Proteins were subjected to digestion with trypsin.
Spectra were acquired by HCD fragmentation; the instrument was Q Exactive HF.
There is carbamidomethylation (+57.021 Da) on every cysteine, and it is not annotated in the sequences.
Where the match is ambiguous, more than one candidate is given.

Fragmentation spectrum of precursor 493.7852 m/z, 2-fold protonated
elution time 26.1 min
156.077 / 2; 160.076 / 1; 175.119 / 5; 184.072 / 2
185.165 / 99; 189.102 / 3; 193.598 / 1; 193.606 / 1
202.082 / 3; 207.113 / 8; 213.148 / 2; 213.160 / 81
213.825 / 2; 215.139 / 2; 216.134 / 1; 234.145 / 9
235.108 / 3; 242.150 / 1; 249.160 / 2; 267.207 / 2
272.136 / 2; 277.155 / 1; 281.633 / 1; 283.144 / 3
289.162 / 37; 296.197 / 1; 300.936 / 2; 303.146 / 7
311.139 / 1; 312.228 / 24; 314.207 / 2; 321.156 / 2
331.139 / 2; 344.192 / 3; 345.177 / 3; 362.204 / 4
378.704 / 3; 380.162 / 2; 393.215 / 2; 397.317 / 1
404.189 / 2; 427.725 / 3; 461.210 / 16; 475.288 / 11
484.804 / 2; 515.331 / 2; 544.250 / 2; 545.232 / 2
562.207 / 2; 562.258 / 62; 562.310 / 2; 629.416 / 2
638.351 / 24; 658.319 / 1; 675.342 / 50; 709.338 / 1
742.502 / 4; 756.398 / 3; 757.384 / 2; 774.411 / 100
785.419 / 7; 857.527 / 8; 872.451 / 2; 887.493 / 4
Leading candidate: VIVITGDNR
Estimated probability: 0.99
Molecular formula: C42H75N13O14; Theoretical neutral mass: 985.5556 Da; Error: +0.2 ppm; Matched intensity: 78%; Bonds covered: 8 of 8; Neutral mass: 985.556 Da
Interpreted peaks: 175.119: y1, 185.165: a2, 213.160: b2, 215.139: internal IT, 272.136: y2-NH3, 281.633: y5 2+, 289.162: y2, 296.197: internal VIT-H2O, 312.228: b3, 314.207: internal VIT, 378.704: y7-H2O 2+, 404.189: y3, 461.210: y4, 544.250: y5-H2O, 545.232: y5-NH3, 562.258: y5, 658.319: y6-NH3, 675.342: y6, 756.398: y7-H2O, 757.384: y7-NH3, 774.411: y7, 887.493: y8